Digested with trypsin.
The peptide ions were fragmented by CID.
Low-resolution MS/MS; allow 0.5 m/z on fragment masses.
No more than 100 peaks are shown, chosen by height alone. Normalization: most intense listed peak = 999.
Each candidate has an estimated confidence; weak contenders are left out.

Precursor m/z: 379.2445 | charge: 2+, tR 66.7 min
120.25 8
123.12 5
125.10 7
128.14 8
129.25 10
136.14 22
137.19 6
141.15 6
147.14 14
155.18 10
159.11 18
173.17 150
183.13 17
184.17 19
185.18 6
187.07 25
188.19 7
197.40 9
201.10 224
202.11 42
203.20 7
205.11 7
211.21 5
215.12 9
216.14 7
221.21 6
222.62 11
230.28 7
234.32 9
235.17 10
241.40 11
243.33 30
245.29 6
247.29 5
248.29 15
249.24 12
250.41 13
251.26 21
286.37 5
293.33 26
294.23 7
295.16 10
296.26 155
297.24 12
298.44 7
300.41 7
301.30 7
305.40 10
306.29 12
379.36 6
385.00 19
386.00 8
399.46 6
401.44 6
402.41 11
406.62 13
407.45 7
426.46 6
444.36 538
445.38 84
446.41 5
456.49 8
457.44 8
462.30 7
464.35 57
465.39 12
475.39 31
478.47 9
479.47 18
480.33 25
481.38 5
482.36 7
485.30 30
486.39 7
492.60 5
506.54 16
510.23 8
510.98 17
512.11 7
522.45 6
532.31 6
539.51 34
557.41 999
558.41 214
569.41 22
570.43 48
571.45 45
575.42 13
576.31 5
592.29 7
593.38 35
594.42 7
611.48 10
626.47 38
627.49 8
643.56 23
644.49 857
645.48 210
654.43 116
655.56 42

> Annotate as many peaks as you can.
mz,ion
444.36,y4
557.41,y5
644.49,y6
201.10,b2
539.51,y5-H2O
626.47,y6-H2O
296.26,b3-H2O
593.38,b6-H2O
173.17,a2
445.38,y4 M+1
558.41,y5 M+1
594.42,b6-H2O M+1
627.49,y6-H2O M+1
645.48,y6 M+1

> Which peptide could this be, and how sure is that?
ISLPVTK (confidence 0.99)

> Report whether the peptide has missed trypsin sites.
No missed cleavages.

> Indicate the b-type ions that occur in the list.
b2.

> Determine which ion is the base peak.
The ion at m/z 557.41 is y5, corresponding to the last 5 residues (LPVTK), charge 1+.

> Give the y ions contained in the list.
y4, y5 and y6.